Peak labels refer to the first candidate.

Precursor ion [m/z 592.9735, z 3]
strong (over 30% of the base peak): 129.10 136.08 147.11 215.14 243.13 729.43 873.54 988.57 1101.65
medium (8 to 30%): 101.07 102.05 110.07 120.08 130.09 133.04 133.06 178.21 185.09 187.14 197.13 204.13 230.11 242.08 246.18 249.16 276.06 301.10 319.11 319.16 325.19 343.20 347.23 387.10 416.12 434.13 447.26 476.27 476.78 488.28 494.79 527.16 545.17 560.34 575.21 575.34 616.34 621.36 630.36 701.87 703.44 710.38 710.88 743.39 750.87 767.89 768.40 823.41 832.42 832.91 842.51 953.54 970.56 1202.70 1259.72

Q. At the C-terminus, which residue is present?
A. The residue is lysine (K).

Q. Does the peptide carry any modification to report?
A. Affirmative: carbamidomethylation on C4 and deamidation on N8.

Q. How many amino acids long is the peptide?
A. 16 residues long.

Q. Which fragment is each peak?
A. 102.05 (immonium E); 129.10 (y(1)-H2O); 130.09 (y(1)-NH3); 133.04 (immonium C(cam)); 147.11 (y(1)); 215.14 (a(2)); 243.13 (b(2)); 246.18 (y(2)); 276.06 (int. DC[Carbamidomethyl]); 301.10 (int. C[Carbamidomethyl]GT-H2O); 319.11 (int. C[Carbamidomethyl]GT); 347.23 (y(3)); 434.13 (int. DC[Carbamidomethyl]GT); 476.27 (y(4)); 494.79 (y(9)^2); 575.21 (b(5)); 575.34 (y(5)); 621.36 (y(12)-H2O^2); 630.36 (y(12)^2); 701.87 (y(13)-NH3^2); 703.44 (y(6)); 710.38 (y(13)^2); 710.88 (y(13)^2 isotope); 767.89 (y(14)^2); 768.40 (y(14)^2 isotope); 823.41 (y(15)-H2O^2); 832.42 (y(15)^2); 832.91 (y(15)^2 isotope); 873.54 (y(8)); 970.56 (y(9)-H2O); 988.57 (y(9)); 1101.65 (y(10)); 1202.70 (y(11)); 1259.72 (y(12))

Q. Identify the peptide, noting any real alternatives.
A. IEDC[Carbamidomethyl]GTIN[Deamidated]GIKVETVK - 0.99

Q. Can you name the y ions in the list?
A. y1, y2, y3, y4, y5, y6, y8, y9, y10, y11, y12, y13, y14 and y15.

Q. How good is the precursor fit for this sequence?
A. Calculation gives m/z 592.9731, hence an error of +0.6 ppm.